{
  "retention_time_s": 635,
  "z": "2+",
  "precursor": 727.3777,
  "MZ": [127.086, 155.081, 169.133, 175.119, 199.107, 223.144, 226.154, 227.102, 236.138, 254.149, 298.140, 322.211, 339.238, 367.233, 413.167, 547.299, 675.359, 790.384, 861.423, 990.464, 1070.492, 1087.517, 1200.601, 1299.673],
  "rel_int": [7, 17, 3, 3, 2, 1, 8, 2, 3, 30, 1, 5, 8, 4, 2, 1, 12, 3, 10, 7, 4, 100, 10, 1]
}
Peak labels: y1 175.12, y4 547.30, y5 675.36, y6 790.38, y7 861.42, y8 990.46, y9 1087.52, y10 1200.60, y11 1299.67, b2 155.08, b3 254.15, b4 367.23, y9-NH3 1070.49, b3-H2O 236.14, a2 127.09, a3 226.15, a4 339.24, internal PE-CO 199.11, internal PE 227.10, internal PEA 298.14, internal PEAD 413.17
Peptide call: GPVLPEADQQMLR
Confidence: almost certain
Runners-up: none close
PTMs: none
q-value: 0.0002
Measured neutral mass: 1452.741 Da
Order not fixed by the main ion series: G1-P2, Q10-L12

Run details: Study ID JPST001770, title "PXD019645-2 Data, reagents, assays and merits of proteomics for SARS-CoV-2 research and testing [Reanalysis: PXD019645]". The proteins were cleaved with trypsin. The instrument used was Orbitrap Fusion Lumos.